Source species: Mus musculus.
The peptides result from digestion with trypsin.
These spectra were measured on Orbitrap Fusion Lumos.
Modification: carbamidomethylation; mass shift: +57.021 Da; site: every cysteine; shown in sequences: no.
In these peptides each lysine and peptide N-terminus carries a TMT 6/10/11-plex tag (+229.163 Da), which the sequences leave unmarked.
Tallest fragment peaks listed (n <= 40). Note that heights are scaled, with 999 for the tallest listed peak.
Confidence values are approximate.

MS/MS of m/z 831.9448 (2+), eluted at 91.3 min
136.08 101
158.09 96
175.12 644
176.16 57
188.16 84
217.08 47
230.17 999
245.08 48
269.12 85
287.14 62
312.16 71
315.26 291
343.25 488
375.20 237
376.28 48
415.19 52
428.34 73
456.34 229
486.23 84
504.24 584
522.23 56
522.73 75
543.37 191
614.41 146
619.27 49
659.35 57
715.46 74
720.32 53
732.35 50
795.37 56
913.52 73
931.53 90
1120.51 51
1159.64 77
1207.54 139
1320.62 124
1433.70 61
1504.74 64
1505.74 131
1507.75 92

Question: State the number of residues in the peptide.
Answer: Peptide length = 13 residues.

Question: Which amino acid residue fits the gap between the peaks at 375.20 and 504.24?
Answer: The residue matching the gap of 129.04 is glutamate (E), residue mass 129.04.

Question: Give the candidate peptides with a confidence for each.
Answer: LLSATDTLDEAER
Assignment confidence: 99%

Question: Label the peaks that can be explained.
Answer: y1 at 175.12, y3 at 375.20, y4 at 504.24, y5 at 619.27, y6 at 732.35, y10 at 1120.51, y11 at 1207.54, y12 at 1320.62, b1 at 343.25, b2 at 456.34, b3 at 543.37, b4 at 614.41, b5 at 715.46, b7 at 931.53, b9 at 1159.64, y1-NH3 at 158.09, y2-NH3 at 287.14, y4-H2O at 486.23, b7-H2O at 913.52, a1 at 315.26, a2 at 428.34, TD internal at 217.08, DE internal at 245.08, whole tag at 230.17

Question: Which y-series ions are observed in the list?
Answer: y1, y3, y4, y5, y6, y10, y11 and y12.